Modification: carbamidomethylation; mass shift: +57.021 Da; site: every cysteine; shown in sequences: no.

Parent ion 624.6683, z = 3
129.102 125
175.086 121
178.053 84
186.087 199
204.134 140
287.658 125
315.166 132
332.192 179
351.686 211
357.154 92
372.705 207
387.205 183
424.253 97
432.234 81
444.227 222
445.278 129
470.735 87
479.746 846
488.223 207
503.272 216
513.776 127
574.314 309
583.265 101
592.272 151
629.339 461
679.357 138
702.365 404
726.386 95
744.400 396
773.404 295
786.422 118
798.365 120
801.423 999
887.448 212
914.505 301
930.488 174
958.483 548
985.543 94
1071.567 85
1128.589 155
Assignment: RQFAAQANAIGPW[+15.9949]IQGK, probability 65% or RQFAAQANAIGP[+15.9949]WIQGK, probability 5%
The doubt is over which residue is modified.
Interpreted peaks (best match): 204.134 y_2 +GK, 332.192 y_3 +Q, 445.278 y_4 +I, 744.400 y_6 +PW[+15.9949], 372.705 y_6++, 801.423 y_7 +G, 914.505 y_8 +I, 985.543 y_9 +A, 432.234 b_3 +RQF, 503.272 b_4 +A, 574.314 b_5 +A, 287.658 b_5++, 702.365 b_6 +Q, 351.686 b_6++, 773.404 b_7 +A, 387.205 b_7++, 887.448 b_8 +N, 444.227 b_8++, 958.483 b_9 +A, 479.746 b_9++, 1071.567 b_10 +I, 1128.589 b_11 +G, 129.102 y_1-H2O, 315.166 y_3-NH3, 470.735 b_9-H2O++, 930.488 a_9, 186.087 internal AN, 357.154 internal GPW[+15.9949]

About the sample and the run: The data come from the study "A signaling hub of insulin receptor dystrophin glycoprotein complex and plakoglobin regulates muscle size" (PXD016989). Taxon: Mus musculus. Sample details: extract: anion exchange (Resource Q) protein complex fraction, SDS-PAGE lane in-gel digest. Peptides were generated by digestion with trypsin. Instrument used: Q Exactive. Fragmentation used: HCD.